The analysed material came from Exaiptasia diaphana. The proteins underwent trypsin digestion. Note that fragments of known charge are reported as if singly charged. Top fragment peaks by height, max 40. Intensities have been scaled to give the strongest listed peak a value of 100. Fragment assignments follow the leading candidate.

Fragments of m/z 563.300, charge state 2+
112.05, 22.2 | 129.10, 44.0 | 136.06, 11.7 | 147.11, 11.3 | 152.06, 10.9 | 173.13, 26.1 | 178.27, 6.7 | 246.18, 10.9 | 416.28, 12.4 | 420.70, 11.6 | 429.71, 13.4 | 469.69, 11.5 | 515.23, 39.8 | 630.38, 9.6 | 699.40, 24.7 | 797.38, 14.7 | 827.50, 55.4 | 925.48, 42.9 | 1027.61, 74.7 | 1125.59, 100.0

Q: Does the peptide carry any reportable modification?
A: Yes, specifically phosphorylation on S4.

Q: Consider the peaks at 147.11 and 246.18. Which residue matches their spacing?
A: The observed gap, 99.07, agrees with the residue mass of valine (V), 99.07.

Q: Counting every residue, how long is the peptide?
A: 10 residues in total.

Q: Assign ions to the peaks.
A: y1 +K = 147.11, y2 +V = 246.18, y4 +GI = 416.28, y6 +VD = 630.38, y7 +S(ph) = 797.38, y8 +K = 925.48, y1-H2O = 129.10, y7-H3PO4 = 699.40, y8-H3PO4 = 827.50, a2 = 173.13, parent = 1125.59

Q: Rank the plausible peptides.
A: SLKS(ph)VDGIVK
Match probability: 0.99